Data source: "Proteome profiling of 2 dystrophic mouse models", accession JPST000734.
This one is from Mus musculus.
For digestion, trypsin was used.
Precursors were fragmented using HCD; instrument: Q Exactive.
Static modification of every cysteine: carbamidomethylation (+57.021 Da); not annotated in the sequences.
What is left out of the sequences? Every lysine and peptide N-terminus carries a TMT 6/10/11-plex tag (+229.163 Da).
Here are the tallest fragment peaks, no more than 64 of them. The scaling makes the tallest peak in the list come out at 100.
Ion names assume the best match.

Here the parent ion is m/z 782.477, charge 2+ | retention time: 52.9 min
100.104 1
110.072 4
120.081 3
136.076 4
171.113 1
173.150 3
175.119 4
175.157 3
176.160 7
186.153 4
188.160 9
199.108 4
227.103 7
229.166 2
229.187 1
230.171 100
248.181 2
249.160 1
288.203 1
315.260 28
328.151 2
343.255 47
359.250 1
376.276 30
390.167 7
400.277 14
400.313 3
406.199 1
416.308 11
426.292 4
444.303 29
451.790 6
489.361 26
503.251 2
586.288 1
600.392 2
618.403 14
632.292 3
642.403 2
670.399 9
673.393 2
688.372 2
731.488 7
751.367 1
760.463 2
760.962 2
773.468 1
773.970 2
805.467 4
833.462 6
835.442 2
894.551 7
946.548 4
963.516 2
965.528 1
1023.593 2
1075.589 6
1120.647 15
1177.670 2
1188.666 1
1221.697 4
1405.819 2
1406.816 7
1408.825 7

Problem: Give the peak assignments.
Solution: Y immonium 136.08 | internal-TP-CO 171.11 | internal-TP 199.11 | internal-PE 227.10 | whole tag 230.17 | a1 315.26 | internal-TPE 328.15 | b1 343.26 | y1-NH3 359.25 | y1 376.28 | internal-PEY 390.17 | internal-EYL 406.20 | a2 416.31 | b2-H2O 426.29 | b2 444.30 | y2 489.36 | internal-PEYL 503.25 | y3-H2O 600.39 | y3 618.40 | internal-PEYLE 632.29 | a4 642.40 | b4 670.40 | y4 731.49 | p-H2O++ 773.47 | p-H2O++ isotope 773.97 | a5 805.47 | b5 833.46 | y5 894.55 | b6 946.55 | y6 1023.59 | b7 1075.59 | y7 1120.65 | b8 1188.67 | y8 1221.70

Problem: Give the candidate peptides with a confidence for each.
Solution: LTPEYLELK
Match confidence: 99%

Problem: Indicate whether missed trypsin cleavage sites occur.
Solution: None.

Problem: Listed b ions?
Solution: b1, b2, b4, b5, b6, b7 and b8.